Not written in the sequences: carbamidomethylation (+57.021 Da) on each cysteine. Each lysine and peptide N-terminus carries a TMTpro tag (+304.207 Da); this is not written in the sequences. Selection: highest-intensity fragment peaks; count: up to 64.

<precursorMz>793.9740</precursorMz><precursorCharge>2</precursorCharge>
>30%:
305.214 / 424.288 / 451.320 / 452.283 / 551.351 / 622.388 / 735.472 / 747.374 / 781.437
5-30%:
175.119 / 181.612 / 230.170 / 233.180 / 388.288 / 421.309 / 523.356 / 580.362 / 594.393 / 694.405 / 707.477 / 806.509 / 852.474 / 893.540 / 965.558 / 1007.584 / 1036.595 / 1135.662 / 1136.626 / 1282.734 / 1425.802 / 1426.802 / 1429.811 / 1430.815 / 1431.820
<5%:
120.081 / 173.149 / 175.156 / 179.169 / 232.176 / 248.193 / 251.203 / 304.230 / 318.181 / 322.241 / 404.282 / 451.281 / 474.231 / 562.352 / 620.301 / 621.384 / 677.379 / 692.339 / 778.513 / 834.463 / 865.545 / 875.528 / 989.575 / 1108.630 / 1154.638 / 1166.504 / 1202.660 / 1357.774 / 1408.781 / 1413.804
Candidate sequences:
1. FVALASNEK (confident, 99%)
Chemical formula: C60[13C]14H121N13[15N]4O20; Precursor error: +0.6 ppm; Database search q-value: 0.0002; Protein: DNA fragmentation factor subunit alpha (DFFA, O00273); Residues: 85-93; Species: Homo sapiens; Neutral mass: 1585.933 Da; Residues whose order the peaks leave open: none
Annotation: 451.32: y1 | 580.36: y2 | 694.41: y3 | 781.44: y4 | 852.47: y5 | 965.56: y6 | 1036.60: y7 | 1135.66: y8 | 452.28: b1 | 551.35: b2 | 622.39: b3 | 735.47: b4 | 806.51: b5 | 893.54: b6 | 1007.58: b7 | 1136.63: b8 | 562.35: y2-H2O | 677.38: y3-NH3 | 834.46: y5-H2O | 875.53: b6-H2O | 989.58: b7-H2O | 424.29: a1 | 523.36: a2 | 594.39: a3 | 707.48: a4 | 778.51: a5 | 865.55: a6 | 1108.63: a8 | 120.08: immonium F | 305.21: whole tag

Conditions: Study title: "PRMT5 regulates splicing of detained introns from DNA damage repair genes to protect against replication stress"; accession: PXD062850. Taxon: Homo sapiens. Recorded for this sample: material: Merkel cell carcinoma cells. Protease used: trypsin. For these measurements the instrument was Orbitrap Eclipse and fragmentation was done by HCD.